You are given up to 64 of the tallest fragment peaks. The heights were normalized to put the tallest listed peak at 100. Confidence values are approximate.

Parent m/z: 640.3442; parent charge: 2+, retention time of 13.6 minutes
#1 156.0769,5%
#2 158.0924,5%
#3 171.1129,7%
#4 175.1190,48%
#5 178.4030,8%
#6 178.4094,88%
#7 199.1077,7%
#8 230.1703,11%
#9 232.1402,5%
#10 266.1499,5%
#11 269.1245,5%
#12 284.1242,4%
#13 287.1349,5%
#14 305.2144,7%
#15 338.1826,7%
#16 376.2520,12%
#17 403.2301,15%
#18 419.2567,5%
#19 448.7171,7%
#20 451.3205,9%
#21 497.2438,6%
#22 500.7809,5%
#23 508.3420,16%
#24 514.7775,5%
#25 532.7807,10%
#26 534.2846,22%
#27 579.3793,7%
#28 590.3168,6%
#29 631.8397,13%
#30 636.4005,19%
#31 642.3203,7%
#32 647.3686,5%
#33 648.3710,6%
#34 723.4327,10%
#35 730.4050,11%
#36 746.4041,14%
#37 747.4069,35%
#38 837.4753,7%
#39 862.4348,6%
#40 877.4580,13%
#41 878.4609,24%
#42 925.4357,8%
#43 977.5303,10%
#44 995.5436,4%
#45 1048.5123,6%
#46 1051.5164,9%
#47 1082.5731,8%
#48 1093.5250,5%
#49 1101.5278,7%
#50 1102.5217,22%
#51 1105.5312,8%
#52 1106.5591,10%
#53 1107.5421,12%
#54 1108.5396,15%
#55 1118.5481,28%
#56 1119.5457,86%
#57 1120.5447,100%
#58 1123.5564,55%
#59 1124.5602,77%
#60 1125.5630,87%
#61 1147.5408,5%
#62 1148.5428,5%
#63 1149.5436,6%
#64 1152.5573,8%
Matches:
#1 [TMTpro]-NDLTEVER - 90%
PTMs: a TMTpro tag on the N-terminus; Precursor error: -0.1 ppm; Intensity explained: 14%; Cleavages seen: 5 of 7; Taxon: Homo sapiens; Observed mass: 1278.674 Da
Fragment assignments:
#1 156.0769,5% (unassigned)
#2 158.0924,5% (y1-17)
#3 171.1129,7% (unassigned)
#4 175.1190,48% (y1)
#5 178.4030,8% (unassigned)
#6 178.4094,88% (unassigned)
#7 199.1077,7% (unassigned)
#8 230.1703,11% (unassigned)
#9 232.1402,5% (unassigned)
#10 266.1499,5% (unassigned)
#11 269.1245,5% (unassigned)
#12 284.1242,4% (unassigned)
#13 287.1349,5% (y2-17)
#14 305.2144,7% (intact tag)
#15 338.1826,7% (unassigned)
#16 376.2520,12% (unassigned)
#17 403.2301,15% (y3)
#18 419.2567,5% (b1)
#19 448.7171,7% (unassigned)
#20 451.3205,9% (unassigned)
#21 497.2438,6% (unassigned)
#22 500.7809,5% (unassigned)
#23 508.3420,16% (unassigned)
#24 514.7775,5% (unassigned)
#25 532.7807,10% (unassigned)
#26 534.2846,22% (b2)
#27 579.3793,7% (unassigned)
#28 590.3168,6% (unassigned)
#29 631.8397,13% (unassigned)
#30 636.4005,19% (unassigned)
#31 642.3203,7% (unassigned)
#32 647.3686,5% (b3)
#33 648.3710,6% (unassigned)
#34 723.4327,10% (unassigned)
#35 730.4050,11% (b4-18)
#36 746.4041,14% (y6)
#37 747.4069,35% (unassigned)
#38 837.4753,7% (unassigned)
#39 862.4348,6% (unassigned)
#40 877.4580,13% (b5)
#41 878.4609,24% (unassigned)
#42 925.4357,8% (unassigned)
#43 977.5303,10% (unassigned)
#44 995.5436,4% (unassigned)
#45 1048.5123,6% (unassigned)
#46 1051.5164,9% (unassigned)
#47 1082.5731,8% (unassigned)
#48 1093.5250,5% (unassigned)
#49 1101.5278,7% (unassigned)
#50 1102.5217,22% (unassigned)
#51 1105.5312,8% (unassigned)
#52 1106.5591,10% (unassigned)
#53 1107.5421,12% (unassigned)
#54 1108.5396,15% (unassigned)
#55 1118.5481,28% (unassigned)
#56 1119.5457,86% (unassigned)
#57 1120.5447,100% (unassigned)
#58 1123.5564,55% (unassigned)
#59 1124.5602,77% (unassigned)
#60 1125.5630,87% (unassigned)
#61 1147.5408,5% (unassigned)
#62 1148.5428,5% (unassigned)
#63 1149.5436,6% (unassigned)
#64 1152.5573,8% (unassigned)

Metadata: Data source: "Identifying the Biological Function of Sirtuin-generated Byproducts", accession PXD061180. The sample comes from Homo sapiens. Digestion protease: trypsin. Fragmentation: HCD; instrument: Orbitrap Fusion Lumos.